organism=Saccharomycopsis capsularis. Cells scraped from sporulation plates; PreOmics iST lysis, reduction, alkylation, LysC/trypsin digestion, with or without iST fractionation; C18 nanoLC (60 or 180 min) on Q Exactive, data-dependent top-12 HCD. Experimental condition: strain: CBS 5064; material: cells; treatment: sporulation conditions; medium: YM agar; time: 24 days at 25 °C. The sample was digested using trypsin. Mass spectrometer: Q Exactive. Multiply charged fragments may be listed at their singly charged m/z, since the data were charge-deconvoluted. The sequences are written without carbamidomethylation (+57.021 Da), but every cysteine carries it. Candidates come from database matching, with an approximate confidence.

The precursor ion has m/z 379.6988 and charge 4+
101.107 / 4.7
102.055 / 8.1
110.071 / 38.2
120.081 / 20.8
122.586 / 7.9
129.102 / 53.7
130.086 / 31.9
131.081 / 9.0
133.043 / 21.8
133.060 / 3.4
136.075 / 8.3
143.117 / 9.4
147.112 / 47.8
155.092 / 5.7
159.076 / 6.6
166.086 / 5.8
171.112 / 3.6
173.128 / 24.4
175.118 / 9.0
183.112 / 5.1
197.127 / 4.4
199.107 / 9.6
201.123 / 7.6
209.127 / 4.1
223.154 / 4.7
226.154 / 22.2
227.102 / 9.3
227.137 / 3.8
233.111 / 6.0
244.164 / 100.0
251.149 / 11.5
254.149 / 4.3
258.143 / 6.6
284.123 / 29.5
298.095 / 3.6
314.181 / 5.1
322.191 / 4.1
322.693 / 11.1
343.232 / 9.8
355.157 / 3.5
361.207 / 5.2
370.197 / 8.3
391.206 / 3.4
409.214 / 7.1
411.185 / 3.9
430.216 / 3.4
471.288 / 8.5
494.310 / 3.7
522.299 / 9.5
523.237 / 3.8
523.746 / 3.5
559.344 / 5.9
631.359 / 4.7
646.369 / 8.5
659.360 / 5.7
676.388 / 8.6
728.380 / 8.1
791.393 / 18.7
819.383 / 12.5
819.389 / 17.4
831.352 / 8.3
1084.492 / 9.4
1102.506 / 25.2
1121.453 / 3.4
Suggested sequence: ASIHLHCPEGAVPK
Posterior probability: 99%
Chemical formula: C66H106N20O19S
Matched intensity: 77%
Precursor neutral mass: 1514.766 Da
Annotated peaks:
101.107	imm K
102.055	imm E
110.071	imm H
122.586	y2^2
129.102	y1-H2O
130.086	y1-NH3
131.081	a2
133.043	imm C(cam)
143.117	int(AV-CO)
147.112	y1
159.076	b2
171.112	int(AV)
173.128	int(SI-CO)
183.112	int(SI-H2O)
197.127	int(VP)
199.107	int(PE-CO)
201.123	int(SI)
223.154	int(IH-CO)
226.154	y2-H2O
227.102	int(PE)
227.137	y2-NH3
244.164	y2
251.149	int(IH)
254.149	b3-H2O
284.123	int(PEG)
298.095	int(HC)
343.232	y3
355.157	int(PEGA)
391.206	b4-H2O
409.214	b4
471.288	y5
494.310	a5
522.299	b5
659.360	b6
791.393	a7
819.389	b7
1084.492	b10-H2O
1102.506	b10